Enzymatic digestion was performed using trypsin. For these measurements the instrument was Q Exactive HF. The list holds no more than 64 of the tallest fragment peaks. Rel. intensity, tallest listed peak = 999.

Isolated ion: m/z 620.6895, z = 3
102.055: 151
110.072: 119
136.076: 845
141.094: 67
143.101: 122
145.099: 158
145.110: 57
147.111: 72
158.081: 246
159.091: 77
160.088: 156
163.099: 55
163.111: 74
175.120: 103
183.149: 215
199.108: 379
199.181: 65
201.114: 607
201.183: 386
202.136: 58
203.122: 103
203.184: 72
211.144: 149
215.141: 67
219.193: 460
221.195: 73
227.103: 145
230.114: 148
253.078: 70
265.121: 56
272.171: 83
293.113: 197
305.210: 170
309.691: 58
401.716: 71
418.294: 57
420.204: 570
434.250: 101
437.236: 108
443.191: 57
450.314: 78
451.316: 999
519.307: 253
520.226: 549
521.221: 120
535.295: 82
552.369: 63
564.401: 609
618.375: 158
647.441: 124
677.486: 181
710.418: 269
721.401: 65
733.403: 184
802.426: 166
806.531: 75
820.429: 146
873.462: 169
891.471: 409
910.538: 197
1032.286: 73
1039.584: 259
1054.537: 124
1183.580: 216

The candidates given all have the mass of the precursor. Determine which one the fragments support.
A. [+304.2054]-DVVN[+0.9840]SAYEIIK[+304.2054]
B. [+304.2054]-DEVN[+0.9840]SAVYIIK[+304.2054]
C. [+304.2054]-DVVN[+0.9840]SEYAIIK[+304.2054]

[+304.2054]-DVVN[+0.9840]SAYEIIK[+304.2054], labeled A. Match counts for b and y ions: 11 for A, 4 for B and 8 for C.

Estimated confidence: 99%
Matched peaks: [(451.32, "y1"), (564.40, "y2"), (677.49, "y3"), (806.53, "y4"), (519.31, "b2"), (618.38, "b3"), (733.40, "b4"), (820.43, "b5"), (891.47, "b6"), (1054.54, "b7"), (1183.58, "b8"), (802.43, "b5-18"), (873.46, "b6-18"), (102.06, "immonium E"), (136.08, "immonium Y"), (305.21, "tag ion")]